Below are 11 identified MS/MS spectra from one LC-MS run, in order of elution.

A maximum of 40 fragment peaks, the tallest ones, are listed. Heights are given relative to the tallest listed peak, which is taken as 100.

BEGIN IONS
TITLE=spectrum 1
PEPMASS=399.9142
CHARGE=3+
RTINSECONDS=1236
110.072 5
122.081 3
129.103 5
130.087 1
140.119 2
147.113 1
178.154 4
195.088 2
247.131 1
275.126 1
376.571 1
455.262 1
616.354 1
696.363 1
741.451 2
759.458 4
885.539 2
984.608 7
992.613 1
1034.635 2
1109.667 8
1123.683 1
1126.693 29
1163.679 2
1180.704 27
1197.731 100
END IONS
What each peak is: {"y6": 616.354, "y8 +IR": 885.539, "y9 +V": 984.608, "y10-NH3": 1123.683, "b9-NH3": 1034.635, "parent": 1197.731}
Best candidate: GRVIRGQRKGA - 0.90
Calculated mass: 1196.7214 Da
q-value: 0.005
Organism: Homo sapiens
Observed mass: 1196.721 Da

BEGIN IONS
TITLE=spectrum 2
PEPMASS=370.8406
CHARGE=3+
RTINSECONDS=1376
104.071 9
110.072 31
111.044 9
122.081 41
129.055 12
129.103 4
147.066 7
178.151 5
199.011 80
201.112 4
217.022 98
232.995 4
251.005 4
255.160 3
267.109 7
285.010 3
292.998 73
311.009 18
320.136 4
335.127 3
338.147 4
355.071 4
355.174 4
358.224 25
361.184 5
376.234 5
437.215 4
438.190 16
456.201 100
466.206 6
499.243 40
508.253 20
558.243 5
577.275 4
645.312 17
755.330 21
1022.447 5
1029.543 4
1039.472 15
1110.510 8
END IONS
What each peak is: {"y3 +RDA": 361.184, "y4 +F": 508.253, "y5 +H": 645.312, "b2 +HE": 267.109, "b3 +A": 338.147, "b4 +Q": 466.206, "b3-H2O": 320.136, "parent": 1110.510, "immonium H": 110.072}
Best candidate: HEAQHFRDA - 0.90
Calculated mass: 1109.5003 Da
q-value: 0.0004
Organism: Homo sapiens
Observed mass: 1109.500 Da

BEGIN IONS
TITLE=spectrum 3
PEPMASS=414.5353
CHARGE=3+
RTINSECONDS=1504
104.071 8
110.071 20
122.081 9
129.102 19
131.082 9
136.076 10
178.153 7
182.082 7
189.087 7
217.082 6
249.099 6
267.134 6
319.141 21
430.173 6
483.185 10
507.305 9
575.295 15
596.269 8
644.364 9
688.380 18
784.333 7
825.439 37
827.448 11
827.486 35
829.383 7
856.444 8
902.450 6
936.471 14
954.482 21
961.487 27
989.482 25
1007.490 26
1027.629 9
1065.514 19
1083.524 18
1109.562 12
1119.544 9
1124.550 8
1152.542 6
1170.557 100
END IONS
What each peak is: {"y1 +Y": 182.082, "y2 +H": 319.141, "y4 +KQ": 575.295, "y5 +L": 688.380, "y6 +H": 825.439, "y7 +E": 954.482, "y8 +E": 1083.524, "y9 +S": 1170.557, "y3-NH3": 430.173, "y7-H2O": 936.471, "y8-H2O": 1065.514, "y9-H2O": 1152.542, "a2": 131.082, "SE-CO internal": 189.087, "SE internal": 217.082, "SEEH internal": 483.185, "HLKQ internal": 507.305, "immonium H": 110.071, "immonium Y": 136.076}
Best candidate: ASEEHLKQHY - 0.99
Calculated mass: 1240.5836 Da
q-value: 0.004
Observed mass: 1240.584 Da

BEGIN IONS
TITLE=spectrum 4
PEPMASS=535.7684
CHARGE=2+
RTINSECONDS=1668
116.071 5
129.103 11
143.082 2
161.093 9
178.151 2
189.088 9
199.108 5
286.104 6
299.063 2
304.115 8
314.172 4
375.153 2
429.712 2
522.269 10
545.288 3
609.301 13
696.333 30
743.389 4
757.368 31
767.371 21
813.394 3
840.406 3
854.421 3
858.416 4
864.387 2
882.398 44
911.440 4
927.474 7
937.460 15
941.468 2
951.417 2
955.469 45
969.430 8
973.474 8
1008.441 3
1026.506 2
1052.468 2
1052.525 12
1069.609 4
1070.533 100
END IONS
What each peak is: {"y1 +P": 116.071, "y3 +PT": 314.172, "b4": 545.288, "b6 +PD": 757.368, "b7 +P": 854.421, "b8 +T": 955.469, "y2-H2O": 199.108, "y7-H2O": 767.371, "b8-H2O": 937.460, "a8": 927.474, "parent": 1070.533}
Best candidate: REMKPDPTP - 0.95
Calculated mass: 1069.5226 Da
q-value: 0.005
Organism: Homo sapiens
Observed mass: 1069.522 Da
Probable co-eluting peptide: TSDASSPRSY, charge 2, m/z 535.74; its peaks: b2 189.088, b3 304.115, b4 375.153, y4 522.269, y5 609.301, y6 696.333, y8 882.398, y9 969.430

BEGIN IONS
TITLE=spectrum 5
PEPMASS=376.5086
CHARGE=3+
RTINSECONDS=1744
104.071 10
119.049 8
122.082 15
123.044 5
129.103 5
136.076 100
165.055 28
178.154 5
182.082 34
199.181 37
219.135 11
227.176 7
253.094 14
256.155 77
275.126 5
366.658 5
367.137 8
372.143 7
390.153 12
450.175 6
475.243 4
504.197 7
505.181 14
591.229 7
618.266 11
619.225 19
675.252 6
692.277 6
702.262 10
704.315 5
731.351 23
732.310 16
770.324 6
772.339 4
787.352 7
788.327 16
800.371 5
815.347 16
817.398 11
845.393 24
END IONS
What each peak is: {"y1 +Y": 182.082, "b2 +II": 227.176, "b6": 731.351, "b7 +N": 845.393, "a2": 199.181, "a7": 817.398, "HDN internal": 367.137, "DHH internal": 390.153, "HHDN internal": 504.197, "DHHD internal": 505.181, "immonium Y": 136.076}
Best candidate: IIDHHDNTY - 0.98
Calculated mass: 1126.5043 Da
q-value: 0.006
Organism: Homo sapiens
Observed mass: 1126.504 Da

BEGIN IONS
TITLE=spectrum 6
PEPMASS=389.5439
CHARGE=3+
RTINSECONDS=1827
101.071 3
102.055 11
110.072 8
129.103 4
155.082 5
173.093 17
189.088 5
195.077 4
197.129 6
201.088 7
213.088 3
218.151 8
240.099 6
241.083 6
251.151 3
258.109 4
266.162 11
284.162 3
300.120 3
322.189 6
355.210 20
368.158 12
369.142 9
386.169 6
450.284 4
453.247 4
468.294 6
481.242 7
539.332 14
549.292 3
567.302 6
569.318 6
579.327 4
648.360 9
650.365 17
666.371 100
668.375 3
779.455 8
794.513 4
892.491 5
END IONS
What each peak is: {"y2 +KA": 218.151, "y3 +H": 355.210, "y4 +I": 468.294, "y5 +A": 539.332, "y6 +E": 668.375, "b2 +QE": 258.109, "b3 +Q": 386.169, "y4-H2O": 450.284, "y6-H2O": 650.365, "y8-NH3": 892.491, "b2-H2O": 240.099, "b2-NH3": 241.083, "b3-H2O": 368.158, "b3-NH3": 369.142, "b4-H2O": 481.242, "a1": 101.071, "AIH internal": 322.189, "immonium E": 102.055, "immonium H": 110.072}
Best candidate: QEQIEAIHKA - 0.99
Calculated mass: 1165.6091 Da
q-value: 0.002
Organism: Homo sapiens
Observed mass: 1165.610 Da

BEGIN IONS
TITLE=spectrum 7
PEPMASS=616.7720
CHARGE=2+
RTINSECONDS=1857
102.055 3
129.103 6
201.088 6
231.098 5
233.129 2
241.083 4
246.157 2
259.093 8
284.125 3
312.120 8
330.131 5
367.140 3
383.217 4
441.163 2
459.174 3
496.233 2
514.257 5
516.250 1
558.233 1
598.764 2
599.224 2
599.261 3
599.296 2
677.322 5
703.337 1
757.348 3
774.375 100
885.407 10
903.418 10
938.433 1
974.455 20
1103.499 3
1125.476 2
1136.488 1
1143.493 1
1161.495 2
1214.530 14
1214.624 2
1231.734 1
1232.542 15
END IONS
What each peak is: {"y2 +RA": 246.157, "y3 +H": 383.217, "y4 +M": 514.257, "y5 +Y": 677.322, "y6 +P": 774.375, "y7 +E": 903.418, "y8 +A": 974.455, "y9 +E": 1103.499, "b2 +EE": 259.093, "b3 +A": 330.131, "b4 +E": 459.174, "b9": 1143.493, "y6-NH3": 757.348, "y7-H2O": 885.407, "b2-H2O": 241.083, "b3-H2O": 312.120, "b4-H2O": 441.163, "b9-H2O": 1125.476, "a1": 102.055, "a2": 231.098, "parent": 1232.542, "EA internal": 201.088}
Best candidate: EEAEPYMHRA - 0.99
Calculated mass: 1231.5292 Da
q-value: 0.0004
Organism: Homo sapiens
Observed mass: 1231.529 Da

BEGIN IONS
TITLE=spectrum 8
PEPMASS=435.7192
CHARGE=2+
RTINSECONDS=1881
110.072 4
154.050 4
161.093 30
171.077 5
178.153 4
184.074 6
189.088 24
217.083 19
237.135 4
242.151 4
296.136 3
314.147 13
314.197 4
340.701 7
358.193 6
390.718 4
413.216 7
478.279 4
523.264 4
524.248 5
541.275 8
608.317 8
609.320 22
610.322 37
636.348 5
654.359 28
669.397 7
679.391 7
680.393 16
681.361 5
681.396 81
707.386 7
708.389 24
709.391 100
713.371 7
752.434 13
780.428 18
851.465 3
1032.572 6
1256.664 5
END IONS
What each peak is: {"y3 +HSA": 314.147, "y4 +V": 413.216, "y5 +Q": 541.275, "y6 +L": 654.359, "b2 +SE": 217.083, "y3-H2O": 296.136, "y5-H2O": 523.264, "y5-NH3": 524.248, "y6-H2O": 636.348, "a2": 189.088, "LQVH internal": 478.279, "immonium H": 110.072}
Best candidate: SELQVHSA - 0.99
Calculated mass: 869.4243 Da
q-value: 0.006
Organism: Homo sapiens
Observed mass: 869.424 Da

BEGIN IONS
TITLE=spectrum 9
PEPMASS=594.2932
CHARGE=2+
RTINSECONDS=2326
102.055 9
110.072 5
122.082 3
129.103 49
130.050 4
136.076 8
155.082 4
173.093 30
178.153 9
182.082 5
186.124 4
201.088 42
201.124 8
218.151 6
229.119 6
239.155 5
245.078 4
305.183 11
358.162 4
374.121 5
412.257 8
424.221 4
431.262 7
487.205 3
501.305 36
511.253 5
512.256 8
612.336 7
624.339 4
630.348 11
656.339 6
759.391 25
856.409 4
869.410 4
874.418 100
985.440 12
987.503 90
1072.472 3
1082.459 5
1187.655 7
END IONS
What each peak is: {"y2 +KA": 218.151, "y3 +S": 305.183, "y5 +PV": 501.305, "y6 +E": 630.348, "y7 +E": 759.391, "y8 +D": 874.418, "y9 +I": 987.503, "b2 +AE": 201.088, "y2-NH3": 201.124, "y6-H2O": 612.336, "y8-H2O": 856.409, "a2": 173.093, "ID internal": 229.119, "DE internal": 245.078, "EID internal": 358.162, "DEE internal": 374.121, "PVSK internal": 412.257, "EIDE internal": 487.205, "immonium E": 102.055}
Best candidate: AEIDEEPVSKA - 0.99
Calculated mass: 1186.5717 Da
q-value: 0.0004
Observed mass: 1186.572 Da

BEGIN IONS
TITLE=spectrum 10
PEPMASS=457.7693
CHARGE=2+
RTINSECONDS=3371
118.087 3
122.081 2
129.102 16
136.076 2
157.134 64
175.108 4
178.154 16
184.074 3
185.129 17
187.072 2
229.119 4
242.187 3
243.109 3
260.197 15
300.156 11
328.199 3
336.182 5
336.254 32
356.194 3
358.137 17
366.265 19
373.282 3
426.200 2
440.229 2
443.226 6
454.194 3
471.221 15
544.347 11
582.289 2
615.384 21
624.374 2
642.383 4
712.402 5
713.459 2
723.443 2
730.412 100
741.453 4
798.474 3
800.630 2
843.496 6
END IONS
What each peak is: {"y2 +KL": 260.197, "y3 +I": 373.282, "y5 +GN": 544.347, "y6 +A": 615.384, "y7 +D": 730.412, "y8 +L": 843.496, "b2 +AL": 185.129, "b3 +D": 300.156, "y2-H2O": 242.187, "y7-H2O": 712.402, "a2": 157.134, "DA internal": 187.072, "LD internal": 229.119, "AGN internal": 243.109, "AGNI internal": 356.194, "DAGN internal": 358.137}
Best candidate: ALDAGNIKL - 0.99
Calculated mass: 913.5233 Da
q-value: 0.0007
Organism: Homo sapiens
Observed mass: 913.524 Da

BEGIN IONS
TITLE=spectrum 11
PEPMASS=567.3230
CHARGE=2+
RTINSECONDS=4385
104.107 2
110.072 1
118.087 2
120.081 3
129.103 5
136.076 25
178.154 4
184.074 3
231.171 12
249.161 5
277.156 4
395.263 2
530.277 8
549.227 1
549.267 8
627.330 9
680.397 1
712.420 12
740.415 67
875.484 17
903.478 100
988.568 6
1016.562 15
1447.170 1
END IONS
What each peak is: {"y1 +V": 118.087, "y2 +L": 231.171, "b4": 530.277, "b5 +P": 627.330, "b6 +I": 740.415, "b7 +Y": 903.478, "b8 +L": 1016.562, "a6": 712.420, "a7": 875.484, "a8": 988.568, "IY-CO internal": 249.161, "IY internal": 277.156, "immonium Y": 136.076}
Best candidate: RLMEPIYLV - 0.99
Calculated mass: 1132.6315 Da
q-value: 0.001
Organism: Homo sapiens
Observed mass: 1132.631 Da

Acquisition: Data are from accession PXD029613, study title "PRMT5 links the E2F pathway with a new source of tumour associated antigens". The sample under study is from Homo sapiens. Experimental condition: strain: HCT116; material: colon cancer cells. Keep in mind that nobody digested this sample with a protease before measuring it. Spectrometer: Orbitrap Fusion Lumos.